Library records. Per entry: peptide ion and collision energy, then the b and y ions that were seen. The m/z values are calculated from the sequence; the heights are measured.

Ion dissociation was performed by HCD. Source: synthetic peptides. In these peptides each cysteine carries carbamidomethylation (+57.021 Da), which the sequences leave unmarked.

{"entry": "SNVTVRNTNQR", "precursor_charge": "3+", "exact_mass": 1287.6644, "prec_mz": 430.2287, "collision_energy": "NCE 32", "mz": [175.119,202.082,301.151,303.178,394.710,417.220,444.244,494.768,518.268,544.302,601.323,632.311], "int": [12,37,2,3,11,6,51,100,6,88,19,11], "ann": ["y1","b2","b3","y2","y6^2","y3","y7^2","y8^2","y4","y9^2","y10^2","y5"]}

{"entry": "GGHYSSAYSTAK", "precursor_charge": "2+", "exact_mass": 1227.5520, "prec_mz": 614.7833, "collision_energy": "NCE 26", "mz": [147.113,218.150,252.109,319.198,406.230,412.172,415.172,502.204,506.212,541.731,557.762,569.293,586.273,589.237,640.330,660.274,727.362,814.394,823.337,910.369,977.457,1011.417,1082.454], "int": [10,8,71,6,10,2,32,12,1,1,100,6,9,3,7,6,18,73,8,4,71,3,5], "ann": ["y1","y2","b3","y3","y4","b8^2","b4","b5","b10^2","b11^2","y10^2","y5","y11^2","b6","y6","b7","y7","y8","b8","b9","y9","b10","b11"]}

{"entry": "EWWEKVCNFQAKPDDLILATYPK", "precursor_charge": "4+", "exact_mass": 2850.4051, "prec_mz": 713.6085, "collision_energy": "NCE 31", "mz": [147.113,244.166,316.129,346.703,403.245,407.229,502.208,508.277,579.314,623.340,687.387,692.398,741.061,784.075,786.935,805.482,846.102,860.469,967.431,997.506,1023.973,1245.672,1478.652], "int": [16,88,25,13,5,17,4,26,78,5,7,100,10,7,5,14,24,8,9,8,6,14,4], "ann": ["y1","y2","b2","y6^2","y7^2","y3","b3","y4","y5","y11^2","y12^2","y6","y19^3","y20^3","y14^2","y7","y21^3","y15^2","b15^2","y17^2","b16^2","y11","b11"]}

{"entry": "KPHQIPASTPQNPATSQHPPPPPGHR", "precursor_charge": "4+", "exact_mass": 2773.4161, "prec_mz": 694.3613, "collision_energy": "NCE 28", "mz": [175.119,226.155,302.682,330.682,331.179,379.209,386.727,427.735,430.243,480.767,491.272,492.588,529.293,530.603,593.322,603.810,604.357,605.640,639.322,650.344,654.334,660.358,689.852,724.363,738.379,757.410,772.446,795.400,850.430,907.956,958.480,960.526,1185.637,1299.680], "int": [4,14,2,3,2,11,6,35,5,15,3,19,3,3,12,4,19,83,10,20,11,6,9,8,100,8,9,46,7,48,3,43,3,3], "ann": ["y1","b2","b5^2","y6^2","y9^3","y7^2","b7^2","y8^2","b8^2","b9^2","b4","y14^3","b10^2","y15^3","b11^2","y11^2","b5","y17^3","y18^3","b12^2","y12^2","y6","y13^2","y21^3","y14^2","y7","b7","y15^2","y24^3","y17^2","y18^2","b9","b11","b12"]}

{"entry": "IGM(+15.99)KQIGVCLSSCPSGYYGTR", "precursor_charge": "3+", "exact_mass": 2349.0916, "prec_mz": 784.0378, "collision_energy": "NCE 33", "mz": [171.113,175.119,276.167,318.148,333.188,372.707,422.241,446.243,450.714,496.251,502.257,530.729,558.799,574.302,602.315,687.386,716.336,744.407,803.368,843.476,900.421,1003.506,1060.452,1116.590,1147.484,1203.622,1234.516,1347.600,1507.630], "int": [2,6,1,3,5,1,1,2,11,9,3,3,1,8,1,9,13,5,19,11,100,5,16,1,22,1,23,7,2], "ann": ["b2","y1","y2","b3","y3","b7^2","b8^2","b4","y8^2","y4","b9^2","y9^2","b10^2","b5","b11^2","b6","y6","b7","y7","b8","y8","b9","y9","b10","y10","b11","y11","y12","y13"]}